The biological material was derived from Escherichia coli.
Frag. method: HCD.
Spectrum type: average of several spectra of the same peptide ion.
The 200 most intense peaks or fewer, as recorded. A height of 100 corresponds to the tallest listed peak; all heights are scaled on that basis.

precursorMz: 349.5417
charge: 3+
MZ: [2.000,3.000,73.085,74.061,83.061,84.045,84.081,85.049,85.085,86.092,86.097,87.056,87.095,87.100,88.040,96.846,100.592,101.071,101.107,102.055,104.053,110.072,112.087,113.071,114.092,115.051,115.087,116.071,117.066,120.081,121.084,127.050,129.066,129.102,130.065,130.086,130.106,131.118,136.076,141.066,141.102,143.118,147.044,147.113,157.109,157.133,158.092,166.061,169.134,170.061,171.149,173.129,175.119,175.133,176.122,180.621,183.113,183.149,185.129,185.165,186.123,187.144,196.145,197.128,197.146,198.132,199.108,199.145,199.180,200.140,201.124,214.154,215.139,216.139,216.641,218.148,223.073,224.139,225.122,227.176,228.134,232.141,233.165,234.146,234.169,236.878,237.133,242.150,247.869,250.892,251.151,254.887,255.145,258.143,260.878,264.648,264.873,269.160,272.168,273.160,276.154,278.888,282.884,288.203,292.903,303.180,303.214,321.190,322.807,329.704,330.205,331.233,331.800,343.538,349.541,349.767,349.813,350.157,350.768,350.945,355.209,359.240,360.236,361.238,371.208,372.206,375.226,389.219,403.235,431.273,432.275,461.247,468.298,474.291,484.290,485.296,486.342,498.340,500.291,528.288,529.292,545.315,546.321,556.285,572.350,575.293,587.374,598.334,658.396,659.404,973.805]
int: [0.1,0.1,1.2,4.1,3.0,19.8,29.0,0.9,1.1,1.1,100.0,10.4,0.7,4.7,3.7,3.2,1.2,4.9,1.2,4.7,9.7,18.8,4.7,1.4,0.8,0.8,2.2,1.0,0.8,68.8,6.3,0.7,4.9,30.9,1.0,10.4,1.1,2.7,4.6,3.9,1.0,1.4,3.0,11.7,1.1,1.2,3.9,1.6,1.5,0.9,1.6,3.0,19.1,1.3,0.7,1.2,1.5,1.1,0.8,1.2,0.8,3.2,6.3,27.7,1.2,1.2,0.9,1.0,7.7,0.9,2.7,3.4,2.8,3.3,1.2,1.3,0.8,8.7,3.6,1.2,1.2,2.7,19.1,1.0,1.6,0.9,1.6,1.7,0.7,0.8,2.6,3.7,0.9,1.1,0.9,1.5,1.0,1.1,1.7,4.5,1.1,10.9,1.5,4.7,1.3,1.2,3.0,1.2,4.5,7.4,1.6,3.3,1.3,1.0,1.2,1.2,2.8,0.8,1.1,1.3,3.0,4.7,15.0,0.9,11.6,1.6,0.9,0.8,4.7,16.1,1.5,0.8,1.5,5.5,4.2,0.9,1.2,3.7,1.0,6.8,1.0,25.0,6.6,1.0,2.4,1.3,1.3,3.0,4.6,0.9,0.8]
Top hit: QLFLNAGKR (99%)
Mods: none | Monoisotopic mass: 1045.6033 Da | Matched intensity: 58% | Species: Escherichia coli | Stretches of unproven order: Q1-L2
Fragment ions: 84.045 is Imm-Q-NH3; 84.081 is Imm-K-NH3; 85.049 is Imm-Q-NH3 iso1; 85.085 is Imm-K-NH3 iso1; 86.097 is Imm-L/I; 87.056 is Imm-N; 87.100 is Imm-L/I iso1; 101.071 is a1; 101.107 is Imm-K; 112.087 is Imm-R-NH3; 120.081 is Imm-F; 121.084 is Imm-F iso1; 129.066 is int. AG; 157.109 is y1-H2O; 158.092 is y1-NH3; 175.119 is y1; 176.122 is y1 iso1; 180.621 is y3++; 186.123 is int. GK; 200.140 is int. LN-CO; 214.154 is a2; 216.139 is y4++; 216.641 is y4++ iso1; 224.139 is b2-H2O; 225.122 is b2-NH3; 228.134 is int. LN; 242.150 is b2; 264.648 is y5-NH3++; 269.160 is y7+++; 273.160 is y5++; 303.214 is y2; 321.190 is y6-NH3++; 329.704 is y6++; 330.205 is y6++ iso1; 343.538 is parent-H2O+++; 349.541 is parent+++; 360.236 is y3; 361.238 is y3 iso1; 371.208 is b3-H2O; 372.206 is b3-H2O iso1; 389.219 is b3; 403.235 is y7++; 431.273 is y4; 432.275 is y4 iso1; 484.290 is b4-H2O; 485.296 is b4-H2O iso1; 528.288 is y5-NH3; 529.292 is y5-NH3 iso1; 545.315 is y5; 546.321 is y5 iso1; 598.334 is b5-H2O; 658.396 is y6; 659.404 is y6 iso1